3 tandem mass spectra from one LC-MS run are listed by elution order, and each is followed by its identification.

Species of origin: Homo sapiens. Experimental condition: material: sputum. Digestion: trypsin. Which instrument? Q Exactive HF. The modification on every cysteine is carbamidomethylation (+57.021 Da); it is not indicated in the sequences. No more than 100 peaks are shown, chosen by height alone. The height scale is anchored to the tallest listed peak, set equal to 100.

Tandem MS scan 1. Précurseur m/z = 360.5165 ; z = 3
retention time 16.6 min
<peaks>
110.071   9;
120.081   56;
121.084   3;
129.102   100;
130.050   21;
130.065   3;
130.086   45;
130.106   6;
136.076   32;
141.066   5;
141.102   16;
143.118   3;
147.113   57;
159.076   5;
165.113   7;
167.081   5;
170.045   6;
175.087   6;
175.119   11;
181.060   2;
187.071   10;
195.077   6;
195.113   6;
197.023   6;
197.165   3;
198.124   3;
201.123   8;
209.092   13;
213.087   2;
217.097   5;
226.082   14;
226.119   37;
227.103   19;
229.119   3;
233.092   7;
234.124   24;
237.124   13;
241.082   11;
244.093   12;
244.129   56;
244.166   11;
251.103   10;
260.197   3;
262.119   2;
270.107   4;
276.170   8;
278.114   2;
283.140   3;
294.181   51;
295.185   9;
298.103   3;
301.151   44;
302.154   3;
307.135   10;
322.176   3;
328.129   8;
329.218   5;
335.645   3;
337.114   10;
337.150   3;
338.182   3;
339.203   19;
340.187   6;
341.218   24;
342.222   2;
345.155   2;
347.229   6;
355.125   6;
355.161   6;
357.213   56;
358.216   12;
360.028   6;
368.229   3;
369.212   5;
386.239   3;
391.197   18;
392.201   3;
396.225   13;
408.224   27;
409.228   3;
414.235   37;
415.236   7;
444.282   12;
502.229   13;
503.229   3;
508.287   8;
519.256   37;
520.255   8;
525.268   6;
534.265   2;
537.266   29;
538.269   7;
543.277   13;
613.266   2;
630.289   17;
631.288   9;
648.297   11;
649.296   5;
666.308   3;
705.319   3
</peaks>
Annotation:
147.113,y1+
294.181,y2+
408.224,y3+
537.266,y4+
666.308,y5+
244.129,b2+
357.213,b3+
414.235,b4+
543.277,b5+
129.102,y1-H2O+
130.086,y1-NH3+
276.170,y2-H2O+
391.197,y3-NH3+
519.256,y4-H2O+
648.297,y5-H2O+
705.319,y6-H2O+
226.119,b2-H2O+
227.103,b2-NH3+
339.203,b3-H2O+
340.187,b3-NH3+
396.225,b4-H2O+
525.268,b5-H2O+
329.218,a3+
386.239,a4+
159.076,int. GE-CO
187.071,int. GE
201.123,int. DL-CO
226.082,int. EN-H2O
229.119,int. DL
234.124,int. NF-CO
244.093,int. EN
262.119,int. NF
120.081,imm(F)
121.084,imm(F) isotope
295.185,y2+ isotope
358.216,b3+ isotope
392.201,y3-NH3+ isotope
409.228,y3+ isotope
415.236,b4+ isotope
520.255,y4-H2O+ isotope
538.269,y4+ isotope
649.296,y5-H2O+ isotope
Match: KDLGEENFK - high

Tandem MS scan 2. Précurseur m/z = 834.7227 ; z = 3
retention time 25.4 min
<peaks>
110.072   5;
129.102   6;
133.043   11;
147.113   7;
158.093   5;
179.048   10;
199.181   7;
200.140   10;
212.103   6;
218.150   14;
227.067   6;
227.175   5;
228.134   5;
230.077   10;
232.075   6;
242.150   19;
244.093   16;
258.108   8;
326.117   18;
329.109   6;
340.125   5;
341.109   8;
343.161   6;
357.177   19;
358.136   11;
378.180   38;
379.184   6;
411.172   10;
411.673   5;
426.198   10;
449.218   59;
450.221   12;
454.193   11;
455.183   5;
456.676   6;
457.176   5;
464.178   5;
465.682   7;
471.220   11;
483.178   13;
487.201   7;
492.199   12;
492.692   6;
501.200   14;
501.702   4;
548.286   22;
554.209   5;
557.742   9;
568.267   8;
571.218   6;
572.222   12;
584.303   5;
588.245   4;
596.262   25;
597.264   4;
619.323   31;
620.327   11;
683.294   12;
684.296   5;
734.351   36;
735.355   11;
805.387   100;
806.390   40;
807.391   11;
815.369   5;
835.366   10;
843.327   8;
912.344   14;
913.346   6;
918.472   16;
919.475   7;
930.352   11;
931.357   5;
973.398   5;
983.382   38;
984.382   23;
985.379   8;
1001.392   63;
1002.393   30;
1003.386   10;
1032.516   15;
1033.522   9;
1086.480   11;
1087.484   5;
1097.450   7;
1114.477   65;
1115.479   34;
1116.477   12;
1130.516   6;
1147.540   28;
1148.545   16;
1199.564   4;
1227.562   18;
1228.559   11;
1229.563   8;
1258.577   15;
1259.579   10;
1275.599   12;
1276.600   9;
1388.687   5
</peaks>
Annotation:
147.113,y1+
218.150,y2+
378.180,y3+
449.218,y4+
548.286,y5+
619.323,y6+
734.351,y7+
805.387,y8+
918.472,y9+
1032.516,y10+
1147.540,y11+
1275.599,y12+
1388.687,y13+
483.178,b4+
596.262,b5+
683.294,b6+
843.327,b7+
930.352,b8+
465.682,b8++
1001.392,b9+
501.200,b9++
1114.477,b10+
557.742,b10++
1227.562,b11+
129.102,y1-H2O+
200.140,y2-H2O+
1130.516,y11-NH3+
1258.577,y12-NH3+
912.344,b8-H2O+
456.676,b8-H2O++
983.382,b9-H2O+
492.199,b9-H2O++
492.692,b9-NH3++
1097.450,b10-NH3+
158.093,a2+
455.183,a4+
568.267,a5+
973.398,a9+
1086.480,a10+
1199.564,a11+
199.181,int. LL-CO
227.175,int. LL
228.134,int. NI
230.077,int. DN
232.075,int. AC
242.150,int. LQ
244.093,int. QD
258.108,int. ADA
343.161,int. DNI
357.177,int. LQD
358.136,int. QDN
471.220,int. LQDN
110.072,imm(H)
133.043,imm(C(cam))
379.184,y3+ isotope
450.221,y4+ isotope
457.176,b8-H2O++ isotope
501.702,b9++ isotope
597.264,b5+ isotope
620.327,y6+ isotope
684.296,b6+ isotope
735.355,y7+ isotope
806.390,y8+ isotope
807.391,y8+ 2nd isotope
913.346,b8-H2O+ isotope
919.475,y9+ isotope
931.357,b8+ isotope
984.382,b9-H2O+ isotope
985.379,b9-H2O+ 2nd isotope
1002.393,b9+ isotope
1033.522,y10+ isotope
1087.484,a10+ isotope
1115.479,b10+ isotope
1116.477,b10+ 2nd isotope
1148.545,y11+ isotope
1228.559,b11+ isotope
1229.563,b11+ 2nd isotope
1259.579,y12-NH3+ isotope
1276.600,y12+ isotope
Match: NACHLSCSALLQDNIADAVACAK - high

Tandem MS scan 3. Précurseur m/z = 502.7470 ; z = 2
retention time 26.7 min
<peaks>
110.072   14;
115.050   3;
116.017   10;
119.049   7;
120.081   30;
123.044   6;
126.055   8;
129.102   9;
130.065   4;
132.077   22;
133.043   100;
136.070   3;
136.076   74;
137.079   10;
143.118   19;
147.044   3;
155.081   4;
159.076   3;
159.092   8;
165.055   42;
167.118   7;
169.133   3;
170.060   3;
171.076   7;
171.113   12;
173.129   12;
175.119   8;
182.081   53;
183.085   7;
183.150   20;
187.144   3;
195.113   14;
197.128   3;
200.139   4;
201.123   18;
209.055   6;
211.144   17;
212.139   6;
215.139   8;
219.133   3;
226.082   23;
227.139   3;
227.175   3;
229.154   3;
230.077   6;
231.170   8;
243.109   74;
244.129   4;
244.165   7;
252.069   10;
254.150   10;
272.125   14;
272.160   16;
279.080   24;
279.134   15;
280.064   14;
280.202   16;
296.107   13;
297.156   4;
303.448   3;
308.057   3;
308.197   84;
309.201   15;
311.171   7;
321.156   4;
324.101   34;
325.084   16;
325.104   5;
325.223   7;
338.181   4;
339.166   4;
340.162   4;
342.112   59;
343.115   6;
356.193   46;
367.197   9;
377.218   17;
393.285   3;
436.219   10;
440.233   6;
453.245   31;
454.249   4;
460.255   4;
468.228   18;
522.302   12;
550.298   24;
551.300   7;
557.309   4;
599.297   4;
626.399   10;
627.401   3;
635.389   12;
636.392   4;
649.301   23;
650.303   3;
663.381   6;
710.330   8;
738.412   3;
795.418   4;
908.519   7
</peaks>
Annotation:
182.081,y1+
342.112,y2+
649.301,y5+
243.109,b2+
356.193,b3+
453.245,b4+
550.298,b5+
663.381,b6+
324.101,y2-H2O+
226.082,b2-NH3+
338.181,b3-H2O+
339.166,b3-NH3+
436.219,b4-NH3+
522.302,a5+
635.389,a6+
308.197,int. LPP
468.228,int. PPIC
133.043,imm(C(cam))
136.076,imm(Y)
137.079,imm(Y) isotope
183.085,y1+ isotope
309.201,int. LPP isotope
325.104,y2-H2O+ isotope
343.115,y2+ isotope
454.249,b4+ isotope
551.300,b5+ isotope
636.392,a6+ isotope
650.303,y5+ isotope
Match: NQLPPICY - high